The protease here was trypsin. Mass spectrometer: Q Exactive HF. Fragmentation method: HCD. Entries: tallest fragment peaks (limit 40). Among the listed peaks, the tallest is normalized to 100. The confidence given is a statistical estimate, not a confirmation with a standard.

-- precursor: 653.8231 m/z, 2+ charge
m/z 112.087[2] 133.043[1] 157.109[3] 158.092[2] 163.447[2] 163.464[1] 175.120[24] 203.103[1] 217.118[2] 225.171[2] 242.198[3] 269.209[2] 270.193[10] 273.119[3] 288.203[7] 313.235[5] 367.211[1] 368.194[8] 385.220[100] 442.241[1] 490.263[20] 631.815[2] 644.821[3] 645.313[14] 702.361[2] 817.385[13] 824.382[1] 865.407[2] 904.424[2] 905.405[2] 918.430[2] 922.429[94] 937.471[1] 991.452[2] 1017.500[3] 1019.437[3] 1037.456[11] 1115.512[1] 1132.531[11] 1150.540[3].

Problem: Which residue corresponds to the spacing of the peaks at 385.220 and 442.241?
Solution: The residue matching the gap of 57.021 is glycine (G), residue mass 57.021.

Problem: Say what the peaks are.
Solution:
175.12,y(1)
490.26,y(4)
865.41,y(7)
922.43,y(8)
1037.46,y(9)
1150.54,y(10)
270.19,b(2)
385.22,b(3)
442.24,b(4)
702.36,b(6)
817.39,b(7)
918.43,b(8)
1017.50,b(9)
1132.53,b(10)
157.11,y(1)-H2O
158.09,y(1)-NH3
273.12,y(2)-NH3
904.42,y(8)-H2O
905.41,y(8)-NH3
1019.44,y(9)-H2O
367.21,b(3)-H2O
368.19,b(3)-NH3
1115.51,b(10)-NH3
242.20,a(2)
644.82,prec-H2O++
645.31,prec-NH3++
112.09,Imm-R-NH3

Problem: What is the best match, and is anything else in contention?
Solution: RLN(deam)GPYDTVDR, probability 99%

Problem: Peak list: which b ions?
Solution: b2, b3, b4, b6, b7, b8, b9 and b10.

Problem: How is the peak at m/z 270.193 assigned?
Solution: Assignment for m/z 270.193: b(2), i.e. the first 2 residues (RL), charge 1+.

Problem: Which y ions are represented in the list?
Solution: y1, y4, y7, y8, y9 and y10.

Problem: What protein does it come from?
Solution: Sucrase-isomaltase, intestinal (si, A0AC58HWA7), residues 423 to 433.